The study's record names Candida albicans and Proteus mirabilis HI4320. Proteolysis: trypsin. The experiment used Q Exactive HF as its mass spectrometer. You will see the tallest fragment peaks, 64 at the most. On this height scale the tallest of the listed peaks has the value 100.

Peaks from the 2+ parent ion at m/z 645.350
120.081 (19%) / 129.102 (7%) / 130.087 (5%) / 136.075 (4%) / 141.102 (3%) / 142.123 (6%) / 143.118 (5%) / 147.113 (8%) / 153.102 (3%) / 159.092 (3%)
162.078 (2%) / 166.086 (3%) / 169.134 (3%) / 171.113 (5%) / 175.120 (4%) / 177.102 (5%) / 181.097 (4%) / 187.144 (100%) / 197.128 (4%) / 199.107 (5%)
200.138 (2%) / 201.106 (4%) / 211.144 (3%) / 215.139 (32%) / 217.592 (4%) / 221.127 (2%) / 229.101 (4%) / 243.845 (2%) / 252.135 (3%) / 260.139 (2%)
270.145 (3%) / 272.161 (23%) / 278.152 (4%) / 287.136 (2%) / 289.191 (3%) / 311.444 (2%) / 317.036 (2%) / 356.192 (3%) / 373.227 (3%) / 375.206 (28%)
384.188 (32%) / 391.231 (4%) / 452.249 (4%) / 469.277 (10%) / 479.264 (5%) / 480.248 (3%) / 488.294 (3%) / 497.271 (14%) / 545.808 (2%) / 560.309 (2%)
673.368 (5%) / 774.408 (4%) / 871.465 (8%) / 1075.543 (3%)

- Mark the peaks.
  147.113 = y1+ +K | 278.152 = y2+ +M | 375.206 = y3+ +P | 488.294 = y4+ +I | 673.368 = y6+ +AN | 774.408 = y7+ +T | 871.465 = y8+ +P | 1075.543 = y10+ +GF | 215.139 = b2+ +TI | 272.161 = b3+ +G | 129.102 = y1-H2O+ | 130.087 = y1-NH3+ | 197.128 = b2-H2O+ | 187.144 = a2+ | 143.118 = internal IG-CO | 171.113 = internal IG | 181.097 = internal PT-H2O | 199.107 = internal PT | 201.106 = internal PM-CO | 211.144 = internal IP | 229.101 = internal PM | 252.135 = internal PTA-H2O | 270.145 = internal PTA | 287.136 = internal TAN | 384.188 = internal PTAN | 497.271 = internal PTANI | 120.081 = immonium F

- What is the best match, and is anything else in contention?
  TIGFPTANIPMK [very strong, 99%]

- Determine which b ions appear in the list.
  b2 and b3.

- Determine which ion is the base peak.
  m/z 187.144, ion a2+, the first 2 residues (TI), charge 1+, minus CO.

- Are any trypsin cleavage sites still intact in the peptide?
  Missed sites: 0.

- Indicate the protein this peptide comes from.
  Riboflavin biosynthesis protein (ribF, B4F2T4, Proteus mirabilis), residues 203 to 214.